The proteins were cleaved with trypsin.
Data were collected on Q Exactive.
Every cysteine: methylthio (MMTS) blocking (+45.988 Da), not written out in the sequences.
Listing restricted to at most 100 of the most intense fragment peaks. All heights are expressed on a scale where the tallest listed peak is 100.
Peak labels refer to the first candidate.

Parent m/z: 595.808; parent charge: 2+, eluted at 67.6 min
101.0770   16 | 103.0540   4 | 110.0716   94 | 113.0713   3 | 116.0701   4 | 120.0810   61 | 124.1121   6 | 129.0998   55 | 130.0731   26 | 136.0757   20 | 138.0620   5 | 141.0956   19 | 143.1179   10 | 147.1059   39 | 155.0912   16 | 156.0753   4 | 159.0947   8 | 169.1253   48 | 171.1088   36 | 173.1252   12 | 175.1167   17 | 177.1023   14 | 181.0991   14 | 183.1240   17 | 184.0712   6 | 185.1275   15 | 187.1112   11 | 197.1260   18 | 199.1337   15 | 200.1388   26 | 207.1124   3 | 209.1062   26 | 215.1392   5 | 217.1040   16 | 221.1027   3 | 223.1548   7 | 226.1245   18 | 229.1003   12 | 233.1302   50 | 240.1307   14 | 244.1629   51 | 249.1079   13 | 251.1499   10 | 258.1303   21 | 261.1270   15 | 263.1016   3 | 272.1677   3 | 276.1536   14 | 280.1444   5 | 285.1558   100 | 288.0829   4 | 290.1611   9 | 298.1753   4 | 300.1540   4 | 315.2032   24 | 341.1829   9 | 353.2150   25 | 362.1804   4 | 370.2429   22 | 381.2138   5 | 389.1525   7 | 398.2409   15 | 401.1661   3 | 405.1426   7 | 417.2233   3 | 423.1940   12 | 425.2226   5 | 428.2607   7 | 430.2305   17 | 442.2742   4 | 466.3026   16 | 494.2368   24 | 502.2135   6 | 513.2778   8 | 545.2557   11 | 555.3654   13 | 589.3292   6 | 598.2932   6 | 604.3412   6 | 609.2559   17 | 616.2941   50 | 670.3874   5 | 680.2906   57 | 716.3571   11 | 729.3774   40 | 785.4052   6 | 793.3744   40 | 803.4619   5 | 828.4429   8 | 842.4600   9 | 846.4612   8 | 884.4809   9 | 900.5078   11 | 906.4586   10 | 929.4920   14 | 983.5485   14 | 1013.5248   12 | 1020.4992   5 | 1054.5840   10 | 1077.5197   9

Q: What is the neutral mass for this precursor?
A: Mass (neutral) 1189.601 Da, computed as (m/z − 1.00728) × 2.

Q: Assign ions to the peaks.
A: y2 = 276.15; y3 = 423.19; y4 = 494.24; y5 = 609.26; y6 = 680.29; y7 = 793.37; y8 = 906.46; y9 = 1020.50; y10 = 1077.52; b3 = 285.16; b4 = 398.24; y4-CH4SO = 430.23; y5-CH4SO = 545.26; y6-CH4SO = 616.29; y7-CH4SO = 729.38; y8-CH4SO = 842.46; y10-CH4SO = 1013.52; b4-NH3 = 381.21; a2 = 143.12; a4 = 370.24

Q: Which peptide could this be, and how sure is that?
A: IGNLIADAM(ox)EK, secure

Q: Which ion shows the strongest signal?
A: Assignment for m/z 285.1558: b3, i.e. the first 3 residues (IGN), charge 1+.